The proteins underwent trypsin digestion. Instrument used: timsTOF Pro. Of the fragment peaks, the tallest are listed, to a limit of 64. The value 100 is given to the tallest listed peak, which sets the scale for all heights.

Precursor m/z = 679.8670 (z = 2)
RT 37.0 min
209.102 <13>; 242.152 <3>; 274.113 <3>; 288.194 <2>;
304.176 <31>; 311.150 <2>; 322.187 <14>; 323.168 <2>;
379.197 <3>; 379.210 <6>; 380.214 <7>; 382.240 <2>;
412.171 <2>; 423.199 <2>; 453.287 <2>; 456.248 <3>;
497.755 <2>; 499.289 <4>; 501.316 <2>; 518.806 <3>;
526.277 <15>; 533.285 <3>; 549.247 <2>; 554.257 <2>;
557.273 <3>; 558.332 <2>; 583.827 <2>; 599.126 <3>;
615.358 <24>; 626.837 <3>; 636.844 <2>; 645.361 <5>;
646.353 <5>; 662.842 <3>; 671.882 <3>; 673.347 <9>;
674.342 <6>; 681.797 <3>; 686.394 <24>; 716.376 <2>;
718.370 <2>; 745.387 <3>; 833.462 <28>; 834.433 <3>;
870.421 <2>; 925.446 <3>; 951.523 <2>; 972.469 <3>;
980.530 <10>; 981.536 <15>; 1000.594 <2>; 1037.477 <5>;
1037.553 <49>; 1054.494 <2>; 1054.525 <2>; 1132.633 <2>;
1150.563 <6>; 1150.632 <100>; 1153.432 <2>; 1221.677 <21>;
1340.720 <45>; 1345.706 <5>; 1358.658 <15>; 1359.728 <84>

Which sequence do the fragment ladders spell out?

The precursor is at m/z 679.8670, its charge is 2+, and its neutral mass is 1357.719 Da.

In the y series, reading runs from the C-terminus and begins at water plus a proton (19.018):
y(n) 501.316: +482.298 = unidentified residues
y(n) 558.332: +57.016 = G
y(n) 615.358: +57.026 = G
y(n) 686.394: +71.036 = A
y(n) 833.462: +147.068 = F
y(n) 980.530: +147.068 = F
y(n) 1037.553: +57.023 = G
y(n) 1150.632: +113.079 = L/I
y(n) 1221.677: +71.045 = A
Step from the last y ion to MH+: 137.05 = H

b ladder, starting at 1.007 for a proton, read from the N-terminus:
b2 209.102: +208.095 = tentatively A + H, order unknown
b3 322.187: +113.085 = L/I
b4 379.210: +57.023 = G
b5 526.277: +147.067 = F
b6 673.347: +147.070 = F
b(n) 972.469: +299.122 = unidentified residues
Last b ion to whole peptide (MH+, less water): 368.25 = unidentified residues

Across the two ladders, b 972.469 to the complement of y 501.316: 114.05 = N

Combined: HALGFFAGGN[gap 368.25]. These steps give only the mass of each gap. L = Leu or Ile.

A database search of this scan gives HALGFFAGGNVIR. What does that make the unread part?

- VIR: calculated 368.254, observed 368.25
Its calculated mass is 1357.726 Da, and the precursor gives 1357.719.

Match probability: 0.99
Peak labels:
mz,ion
209.102,b2
242.152,int. ALG
304.176,b3-H2O
322.187,b3
379.210,b4
501.316,y4
526.277,b5
558.332,y5
615.358,y6
673.347,b6
686.394,y7
833.462,y8
972.469,b10
980.530,y9
1037.553,y10
1150.632,y11
1221.677,y12